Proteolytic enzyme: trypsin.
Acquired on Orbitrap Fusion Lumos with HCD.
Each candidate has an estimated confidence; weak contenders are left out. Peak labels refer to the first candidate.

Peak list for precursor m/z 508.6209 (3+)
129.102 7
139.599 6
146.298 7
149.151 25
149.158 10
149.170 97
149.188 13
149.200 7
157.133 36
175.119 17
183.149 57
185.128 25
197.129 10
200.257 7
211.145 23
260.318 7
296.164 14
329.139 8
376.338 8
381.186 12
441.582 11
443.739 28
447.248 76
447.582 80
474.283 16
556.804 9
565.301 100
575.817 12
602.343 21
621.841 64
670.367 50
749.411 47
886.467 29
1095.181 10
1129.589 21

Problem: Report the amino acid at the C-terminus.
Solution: Arginine [R].

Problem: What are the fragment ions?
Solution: [(565.301, "y9 2+"), (447.582, "y11 3+ isotope"), (447.248, "y11 3+"), (621.841, "y10 2+"), (183.149, "internal PL-CO"), (670.367, "y11 2+"), (749.411, "y5"), (157.133, "a2"), (886.467, "y6"), (443.739, "y6 2+"), (185.128, "b2"), (211.145, "internal PL"), (602.343, "y4"), (1129.589, "y9"), (175.119, "y1"), (474.283, "y3"), (381.186, "internal SGVH")]

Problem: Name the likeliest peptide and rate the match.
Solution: {"LAPLSGVHFQLWR": 0.99}